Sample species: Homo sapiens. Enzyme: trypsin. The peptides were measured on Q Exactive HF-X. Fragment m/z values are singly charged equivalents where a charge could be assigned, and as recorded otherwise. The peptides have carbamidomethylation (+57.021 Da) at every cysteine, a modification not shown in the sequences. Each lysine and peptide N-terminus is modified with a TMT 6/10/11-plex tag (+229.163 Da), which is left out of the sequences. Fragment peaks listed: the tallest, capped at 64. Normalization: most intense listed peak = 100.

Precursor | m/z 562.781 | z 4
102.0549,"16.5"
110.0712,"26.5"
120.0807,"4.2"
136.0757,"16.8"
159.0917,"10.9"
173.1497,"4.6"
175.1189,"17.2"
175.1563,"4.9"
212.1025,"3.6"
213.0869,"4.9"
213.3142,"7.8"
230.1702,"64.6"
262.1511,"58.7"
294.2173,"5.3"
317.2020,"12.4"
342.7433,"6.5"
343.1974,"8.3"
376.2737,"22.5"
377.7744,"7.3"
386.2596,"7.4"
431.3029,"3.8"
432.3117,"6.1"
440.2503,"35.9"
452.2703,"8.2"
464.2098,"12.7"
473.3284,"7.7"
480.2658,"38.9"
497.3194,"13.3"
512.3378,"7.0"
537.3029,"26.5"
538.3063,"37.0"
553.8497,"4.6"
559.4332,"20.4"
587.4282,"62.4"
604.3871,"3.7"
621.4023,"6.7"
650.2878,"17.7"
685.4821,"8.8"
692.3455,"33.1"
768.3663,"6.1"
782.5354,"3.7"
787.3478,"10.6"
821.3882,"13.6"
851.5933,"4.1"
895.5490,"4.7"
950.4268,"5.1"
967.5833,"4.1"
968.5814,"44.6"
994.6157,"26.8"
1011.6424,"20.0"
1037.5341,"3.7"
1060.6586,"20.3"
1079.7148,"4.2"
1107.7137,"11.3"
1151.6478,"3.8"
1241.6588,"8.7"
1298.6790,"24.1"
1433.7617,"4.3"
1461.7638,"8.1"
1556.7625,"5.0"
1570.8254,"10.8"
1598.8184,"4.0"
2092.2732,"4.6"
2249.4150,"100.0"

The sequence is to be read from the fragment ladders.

The precursor at m/z 562.781 with charge 4+ has a neutral mass of 2247.095 Da.

Start at 19.018 (water plus a proton) and follow the y series from the C-terminus:
y1 175.1189: +156.1011 = R
y2 262.1511: +87.0322 = S
y4 464.2098: +202.0587 = a gap consistent with A + M, or D + S
y5 650.2878: +186.0780 = W
y6 787.3478: +137.0600 = H
y8 1241.6588: +454.3110 = a gap consistent with K(+229.16) + P
y9 1298.6790: +57.0202 = G
y11 1556.7625: +258.0835 = perhaps E + E
MH+ exceeds the last y ion by 691.34, corresponding to residues not identified by this step

Beginning at a proton (1.007), read the b ions from the N-terminus:
b1 317.2020: +316.1947 = S with the terminal +229.16
b2 480.2658: +163.0638 = Y
b4 692.3455: +212.0797 = a gap consistent with D + P
b5 821.3882: +129.0427 = E
b6 950.4268: +129.0386 = E
b(n) 1461.7638: +511.3370 = residues not identified by this step
b(n) 1598.8184: +137.0546 = H

Together the steps give SY<gap 212.0797>EEG<gap 454.3110>HW<gap 202.0587>SR, with each open stretch written as its mass.

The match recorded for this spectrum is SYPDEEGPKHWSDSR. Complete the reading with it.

212.0797 Da is PD, whose residues add up to 212.080.
454.3110 Da is PK[TMT6plex], whose residues add up to 454.311.
202.0587 Da is SD, whose residues add up to 202.059.
Peptide mass: 2247.096 Da (calculated).

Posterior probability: 99%
Annotation: Imm-E (102.0549); Imm-H (110.0712); Imm-Y (136.0757); Imm-W (159.0917); y_1 (175.1189); cleaved tag (230.1702); y_2 (262.1511); b_1 (317.2020); a_2 (452.2703); y_4 (464.2098); b_2 (480.2658); int(GPK) (512.3378); y_5 (650.2878); b_4 (692.3455); y_6 (787.3478); b_5 (821.3882); b_6 (950.4268); y_8 (1241.6588); y_9 (1298.6790); a_9 (1433.7617); b_9 (1461.7638); y_11 (1556.7625); a_10 (1570.8254); b_10 (1598.8184)